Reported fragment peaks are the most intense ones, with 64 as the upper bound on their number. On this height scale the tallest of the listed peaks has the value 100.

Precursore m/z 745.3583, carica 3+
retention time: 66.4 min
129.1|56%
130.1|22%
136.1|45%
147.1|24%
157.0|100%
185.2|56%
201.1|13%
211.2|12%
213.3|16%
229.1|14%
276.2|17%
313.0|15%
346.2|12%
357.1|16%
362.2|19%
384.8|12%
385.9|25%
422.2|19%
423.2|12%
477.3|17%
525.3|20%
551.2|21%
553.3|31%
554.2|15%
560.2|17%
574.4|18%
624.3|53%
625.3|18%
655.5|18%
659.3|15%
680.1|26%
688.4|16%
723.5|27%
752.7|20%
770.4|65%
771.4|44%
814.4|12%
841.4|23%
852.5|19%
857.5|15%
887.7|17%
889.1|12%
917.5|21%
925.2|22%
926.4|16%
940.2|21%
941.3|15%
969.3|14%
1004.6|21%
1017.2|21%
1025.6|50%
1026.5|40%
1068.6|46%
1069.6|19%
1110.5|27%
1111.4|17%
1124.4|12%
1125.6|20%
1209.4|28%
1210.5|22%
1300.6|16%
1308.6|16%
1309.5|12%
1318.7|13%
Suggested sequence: ALGDLTSHMVVANNMEEFQK (prob. 99%)
Modifications: none; Elemental formula: C95H152N26O32S2; Precursor mass error: +1.0 ppm; Matched intensity: 37%; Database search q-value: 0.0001; Neutral mass: 2233.053 Da; Residues the ladder does not order: A1-L2, G3-D4, L5-M9, A12-N13, N14-E16, F18-Q19
Peaks accounted for:
129.1|56% = y1-H2O
130.1|22% = unknown
136.1|45% = unknown
147.1|24% = y1
157.0|100% = a2
185.2|56% = b2
201.1|13% = unknown
211.2|12% = unknown
213.3|16% = unknown
229.1|14% = unknown
276.2|17% = y4++
313.0|15% = unknown
346.2|12% = unknown
357.1|16% = b4
362.2|19% = unknown
384.8|12% = unknown
385.9|25% = unknown
422.2|19% = y3
423.2|12% = unknown
477.3|17% = unknown
525.3|20% = unknown
551.2|21% = y4
553.3|31% = b6-H2O
554.2|15% = b6-H2O iso1
560.2|17% = unknown
574.4|18% = unknown
624.3|53% = unknown
625.3|18% = unknown
655.5|18% = b13++
659.3|15% = unknown
680.1|26% = unknown
688.4|16% = unknown
723.5|27% = unknown
752.7|20% = unknown
770.4|65% = unknown
771.4|44% = unknown
814.4|12% = unknown
841.4|23% = unknown
852.5|19% = unknown
857.5|15% = unknown
887.7|17% = unknown
889.1|12% = unknown
917.5|21% = unknown
925.2|22% = y7
926.4|16% = unknown
940.2|21% = unknown
941.3|15% = unknown
969.3|14% = unknown
1004.6|21% = unknown
1017.2|21% = unknown
1025.6|50% = y18++ or b10
1026.5|40% = unknown
1068.6|46% = unknown
1069.6|19% = unknown
1110.5|27% = y9
1111.4|17% = y9 iso1
1124.4|12% = b11
1125.6|20% = unknown
1209.4|28% = y10
1210.5|22% = y10 iso1
1300.6|16% = unknown
1308.6|16% = y11
1309.5|12% = unknown
1318.7|13% = unknown

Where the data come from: The biological material was derived from Xenopus laevis. Sample details: material: egg extract; extract: biotinylated H3.3 N-terminal tail peptide pull-down, streptavidin beads. Proteolysis was carried out with trypsin. Fragmentation was carried out by HCD, with Orbitrap Fusion as the instrument. Fragment m/z values are accurate only to about 0.5.